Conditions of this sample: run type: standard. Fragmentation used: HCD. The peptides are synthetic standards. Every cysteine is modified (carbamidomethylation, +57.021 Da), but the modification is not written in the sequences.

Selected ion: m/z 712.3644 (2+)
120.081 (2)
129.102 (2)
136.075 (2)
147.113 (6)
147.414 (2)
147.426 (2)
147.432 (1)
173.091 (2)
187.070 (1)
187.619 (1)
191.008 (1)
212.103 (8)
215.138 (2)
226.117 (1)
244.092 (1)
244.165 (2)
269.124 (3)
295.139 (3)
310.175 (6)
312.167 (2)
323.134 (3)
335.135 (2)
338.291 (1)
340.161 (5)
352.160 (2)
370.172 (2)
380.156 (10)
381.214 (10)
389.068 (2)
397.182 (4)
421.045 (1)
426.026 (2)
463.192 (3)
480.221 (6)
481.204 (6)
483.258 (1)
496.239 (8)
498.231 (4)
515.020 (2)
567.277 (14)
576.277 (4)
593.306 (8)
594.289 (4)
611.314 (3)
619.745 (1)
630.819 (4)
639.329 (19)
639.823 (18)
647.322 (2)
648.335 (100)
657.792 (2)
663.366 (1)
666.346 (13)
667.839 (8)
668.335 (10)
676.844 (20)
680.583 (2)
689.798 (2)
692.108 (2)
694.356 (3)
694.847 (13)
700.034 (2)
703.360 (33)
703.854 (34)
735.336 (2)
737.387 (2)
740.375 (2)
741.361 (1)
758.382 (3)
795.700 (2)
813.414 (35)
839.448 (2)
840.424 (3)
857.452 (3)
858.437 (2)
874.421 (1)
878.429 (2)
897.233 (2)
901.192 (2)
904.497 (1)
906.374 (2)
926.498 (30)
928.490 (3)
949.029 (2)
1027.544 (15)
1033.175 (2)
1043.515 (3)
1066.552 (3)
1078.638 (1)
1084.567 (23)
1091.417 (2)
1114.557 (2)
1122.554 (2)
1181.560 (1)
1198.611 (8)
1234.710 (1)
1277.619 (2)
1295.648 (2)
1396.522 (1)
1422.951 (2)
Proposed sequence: AGPNGTLFVADAYK
Match probability: 0.99
Other candidates: none in contention
Mods: none; Monoisotopic mass: 1422.7143 Da; Observed mass: 1422.714 Da; Order not fixed by the main ion series: none
Fragment matches:
ion	m/z
imm(F)	120.081
y1-H2O	129.102
imm(Y)	136.075
y1	147.113
AD internal	187.070
PN internal	212.103
TL internal	215.138
b3	226.117
GPN internal	269.124
y2	310.175
a4	312.167
b4-NH3	323.134
b4	340.161
PNGT internal	370.172
b5-NH3	380.156
y3	381.214
b5	397.182
b6-H2O	480.221
b6-NH3	481.204
PNGTL internal	483.258
y4	496.239
b6	498.231
y5	567.277
b7-H2O	593.306
b7-NH3	594.289
b7	611.314
y12-H2O++	639.329
y12-NH3++	639.823
y12++	648.335
y6	666.346
y13-H2O++	667.839
y13-NH3++	668.335
y13++	676.844
p-H2O++	703.360
p-NH3++	703.854
b8-H2O	740.375
b8-NH3	741.361
b8	758.382
y7	813.414
b9-H2O	839.448
b9-NH3	840.424
b9	857.452
y8	926.498
b10	928.490
y9	1027.544
b11	1043.515
y10-H2O	1066.552
y10	1084.567
b12	1114.557
y11	1198.611
b13	1277.619